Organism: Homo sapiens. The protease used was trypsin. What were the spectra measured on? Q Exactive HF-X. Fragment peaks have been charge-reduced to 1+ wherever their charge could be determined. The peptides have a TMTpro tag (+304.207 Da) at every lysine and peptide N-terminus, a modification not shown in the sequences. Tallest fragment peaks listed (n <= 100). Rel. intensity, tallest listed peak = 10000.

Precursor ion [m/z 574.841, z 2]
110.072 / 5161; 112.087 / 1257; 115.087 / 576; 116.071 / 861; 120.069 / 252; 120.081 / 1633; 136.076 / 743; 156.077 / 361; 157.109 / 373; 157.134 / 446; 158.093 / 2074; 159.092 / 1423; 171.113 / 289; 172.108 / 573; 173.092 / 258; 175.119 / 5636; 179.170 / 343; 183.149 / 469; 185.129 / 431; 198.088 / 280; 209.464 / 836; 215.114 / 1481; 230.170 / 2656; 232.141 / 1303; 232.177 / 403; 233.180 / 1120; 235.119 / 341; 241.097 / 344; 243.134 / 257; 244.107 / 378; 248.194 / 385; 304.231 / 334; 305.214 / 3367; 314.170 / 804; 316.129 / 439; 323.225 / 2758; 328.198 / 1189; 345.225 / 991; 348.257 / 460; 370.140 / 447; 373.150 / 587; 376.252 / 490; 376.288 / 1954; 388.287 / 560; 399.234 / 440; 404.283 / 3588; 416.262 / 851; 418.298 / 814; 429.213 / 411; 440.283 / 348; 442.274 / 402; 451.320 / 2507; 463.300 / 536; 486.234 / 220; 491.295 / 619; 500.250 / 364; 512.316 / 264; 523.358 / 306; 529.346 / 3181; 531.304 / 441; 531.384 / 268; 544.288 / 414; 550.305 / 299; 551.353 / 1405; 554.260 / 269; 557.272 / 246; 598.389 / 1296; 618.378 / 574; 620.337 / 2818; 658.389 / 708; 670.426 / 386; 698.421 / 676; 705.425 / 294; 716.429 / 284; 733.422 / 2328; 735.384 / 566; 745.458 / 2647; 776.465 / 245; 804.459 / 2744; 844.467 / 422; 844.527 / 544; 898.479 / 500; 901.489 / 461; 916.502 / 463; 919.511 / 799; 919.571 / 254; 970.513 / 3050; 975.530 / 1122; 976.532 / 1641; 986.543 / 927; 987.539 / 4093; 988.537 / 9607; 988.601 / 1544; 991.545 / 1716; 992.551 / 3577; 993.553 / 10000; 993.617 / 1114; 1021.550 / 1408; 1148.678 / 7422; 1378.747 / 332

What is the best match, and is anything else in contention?
1. WELALGR - 99%

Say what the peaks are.
175.119	y(1)
232.141	y(2)
345.225	y(3)
416.262	y(4)
529.346	y(5)
658.389	y(6)
491.295	b(1)
620.337	b(2)
733.422	b(3)
804.459	b(4)
157.109	y(1)-H2O
158.093	y(1)-NH3
215.114	y(2)-NH3
328.198	y(3)-NH3
399.234	y(4)-NH3
512.316	y(5)-NH3
463.300	a(1)
705.425	a(3)
776.465	a(4)
1148.678	precursor
314.170	internal ELA
112.087	Imm-R-NH3
159.092	Imm-W
305.214	whole tag